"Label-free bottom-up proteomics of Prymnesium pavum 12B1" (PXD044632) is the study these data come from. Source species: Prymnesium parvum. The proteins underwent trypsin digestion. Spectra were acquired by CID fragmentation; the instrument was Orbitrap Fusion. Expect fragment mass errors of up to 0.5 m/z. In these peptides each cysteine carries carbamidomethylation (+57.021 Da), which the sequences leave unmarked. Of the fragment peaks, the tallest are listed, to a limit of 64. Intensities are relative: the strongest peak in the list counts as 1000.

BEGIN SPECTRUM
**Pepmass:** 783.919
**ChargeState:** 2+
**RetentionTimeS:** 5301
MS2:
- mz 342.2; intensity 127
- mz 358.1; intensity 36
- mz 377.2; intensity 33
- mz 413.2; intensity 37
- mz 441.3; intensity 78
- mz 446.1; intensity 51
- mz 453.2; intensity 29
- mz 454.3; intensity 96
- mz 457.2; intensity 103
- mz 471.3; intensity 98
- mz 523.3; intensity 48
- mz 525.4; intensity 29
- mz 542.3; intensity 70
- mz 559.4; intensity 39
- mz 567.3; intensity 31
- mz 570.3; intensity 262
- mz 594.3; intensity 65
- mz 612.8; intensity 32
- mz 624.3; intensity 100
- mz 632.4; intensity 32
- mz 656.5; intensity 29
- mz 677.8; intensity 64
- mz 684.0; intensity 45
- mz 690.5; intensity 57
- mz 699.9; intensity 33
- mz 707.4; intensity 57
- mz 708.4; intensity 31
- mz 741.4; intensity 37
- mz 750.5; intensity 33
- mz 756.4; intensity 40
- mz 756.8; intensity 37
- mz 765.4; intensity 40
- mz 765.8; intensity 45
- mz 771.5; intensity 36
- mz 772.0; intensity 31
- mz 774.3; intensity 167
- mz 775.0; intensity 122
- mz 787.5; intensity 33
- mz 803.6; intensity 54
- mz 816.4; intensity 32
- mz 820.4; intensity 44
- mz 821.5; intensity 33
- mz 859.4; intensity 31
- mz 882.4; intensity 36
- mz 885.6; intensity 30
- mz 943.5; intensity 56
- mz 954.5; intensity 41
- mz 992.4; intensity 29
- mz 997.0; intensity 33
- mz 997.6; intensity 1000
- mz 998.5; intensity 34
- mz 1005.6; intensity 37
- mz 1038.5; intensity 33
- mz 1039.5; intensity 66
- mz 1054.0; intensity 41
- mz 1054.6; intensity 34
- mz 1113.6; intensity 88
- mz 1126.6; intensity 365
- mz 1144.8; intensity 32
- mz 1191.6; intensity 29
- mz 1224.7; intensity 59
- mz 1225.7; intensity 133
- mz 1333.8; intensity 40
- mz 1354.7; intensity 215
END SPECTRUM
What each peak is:
  454.3 y4
  567.3 y5 +I
  624.3 y6 +G
  787.5 y7 +Y
  997.6 y9 +PI
  1126.6 y10 +E
  1225.7 y11 +V
  1354.7 y12 +E
  677.8 y12++
  342.2 b3 +IVE
  441.3 b4 +V
  570.3 b5 +E
  943.5 b8 +PIY
  1113.6 b10 +GI
  1333.8 b12 +GY
  882.4 y8-H2O
  413.2 a4
  542.3 a5
  775.0 parent-H2O++
  998.5 y9 13C
Proposed peptides: {"IVEVEPIYGIGYSK": 0.99}
Mods: none
Chemical formula: C74H115N15O22
Share of listed intensity explained: 60%
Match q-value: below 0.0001
Protein match: Cyclopropane-fatty-acyl-phospholipid synthase (AB1Y20_011398, A0AB34ILR9)
Residues: 275-288
Measured neutral mass: 1565.823 Da